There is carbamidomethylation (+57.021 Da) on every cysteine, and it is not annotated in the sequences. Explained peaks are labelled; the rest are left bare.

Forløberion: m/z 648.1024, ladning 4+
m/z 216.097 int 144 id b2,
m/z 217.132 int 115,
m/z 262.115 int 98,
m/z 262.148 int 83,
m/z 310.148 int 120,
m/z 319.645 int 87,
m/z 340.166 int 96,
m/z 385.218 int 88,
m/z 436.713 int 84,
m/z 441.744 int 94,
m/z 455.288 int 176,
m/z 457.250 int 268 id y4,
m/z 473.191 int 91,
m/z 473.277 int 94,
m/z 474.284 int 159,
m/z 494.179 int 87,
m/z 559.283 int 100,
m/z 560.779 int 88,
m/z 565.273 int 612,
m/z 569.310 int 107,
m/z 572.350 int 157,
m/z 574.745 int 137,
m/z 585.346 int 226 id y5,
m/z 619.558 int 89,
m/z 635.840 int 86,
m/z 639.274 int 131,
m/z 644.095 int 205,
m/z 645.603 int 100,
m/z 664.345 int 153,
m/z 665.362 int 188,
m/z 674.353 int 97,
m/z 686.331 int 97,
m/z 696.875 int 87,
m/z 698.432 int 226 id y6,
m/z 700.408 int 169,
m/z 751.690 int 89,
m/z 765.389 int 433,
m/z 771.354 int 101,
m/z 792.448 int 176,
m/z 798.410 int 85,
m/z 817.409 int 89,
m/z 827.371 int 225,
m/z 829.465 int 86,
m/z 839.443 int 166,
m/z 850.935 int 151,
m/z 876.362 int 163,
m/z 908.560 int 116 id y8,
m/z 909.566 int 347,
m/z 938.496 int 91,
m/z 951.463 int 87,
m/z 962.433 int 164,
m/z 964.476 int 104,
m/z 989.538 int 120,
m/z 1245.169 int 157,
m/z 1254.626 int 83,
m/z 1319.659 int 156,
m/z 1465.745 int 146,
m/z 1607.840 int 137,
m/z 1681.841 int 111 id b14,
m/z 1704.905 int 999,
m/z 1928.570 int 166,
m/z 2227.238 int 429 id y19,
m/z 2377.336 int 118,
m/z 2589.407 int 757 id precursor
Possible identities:
* TNFFGTRDVCKELLPLIKPQGR (90%)
Mods: only the fixed ones; Bonds covered: 6 of 21; From protein: Carbonyl reductase [NADPH] 1 (Cbr1, P48758); Position in protein: 113-134; Organism: Mus musculus; Neutral mass: 2588.380 Da; Stretches of unproven order: T1-N2, F4-L14, P15-L16, P19-R22

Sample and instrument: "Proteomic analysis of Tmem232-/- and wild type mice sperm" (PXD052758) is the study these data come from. Source species: Mus musculus. Sample details: material: sperm from caudal epididymis; time: 8 weeks old; multiplexed genotypes: Tmem232 knockout and wild type. The proteins were cleaved with trypsin. Measured on timsTOF Pro. Fragment peaks have been charge-reduced to 1+ wherever their charge could be determined.